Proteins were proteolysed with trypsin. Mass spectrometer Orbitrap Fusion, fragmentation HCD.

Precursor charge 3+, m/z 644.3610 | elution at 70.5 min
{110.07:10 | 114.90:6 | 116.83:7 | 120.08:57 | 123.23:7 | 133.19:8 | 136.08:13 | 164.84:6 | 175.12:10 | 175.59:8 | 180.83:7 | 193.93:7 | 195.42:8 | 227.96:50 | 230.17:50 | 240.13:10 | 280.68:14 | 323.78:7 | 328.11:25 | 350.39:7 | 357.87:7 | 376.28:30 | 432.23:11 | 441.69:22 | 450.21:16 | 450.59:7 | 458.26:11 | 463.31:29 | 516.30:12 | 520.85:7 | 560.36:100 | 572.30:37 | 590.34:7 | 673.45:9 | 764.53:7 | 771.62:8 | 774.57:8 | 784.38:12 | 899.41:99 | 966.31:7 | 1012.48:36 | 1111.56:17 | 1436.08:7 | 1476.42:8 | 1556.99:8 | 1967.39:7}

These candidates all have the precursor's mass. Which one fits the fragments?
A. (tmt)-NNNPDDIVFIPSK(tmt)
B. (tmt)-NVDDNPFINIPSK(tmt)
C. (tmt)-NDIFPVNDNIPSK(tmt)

(A)
The matched b and y ions number 11 for A, 5 for B and 5 for C.

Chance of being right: 0.99
Annotation:
m/z 376.28: y1
m/z 463.31: y2
m/z 560.36: y3
m/z 280.68: y3++
m/z 673.45: y4
m/z 458.26: b2
m/z 572.30: b3
m/z 784.38: b5
m/z 899.41: b6
m/z 1012.48: b7
m/z 1111.56: b8
m/z 328.11: int(PDD)
m/z 120.08: F immonium
m/z 230.17: cleaved tag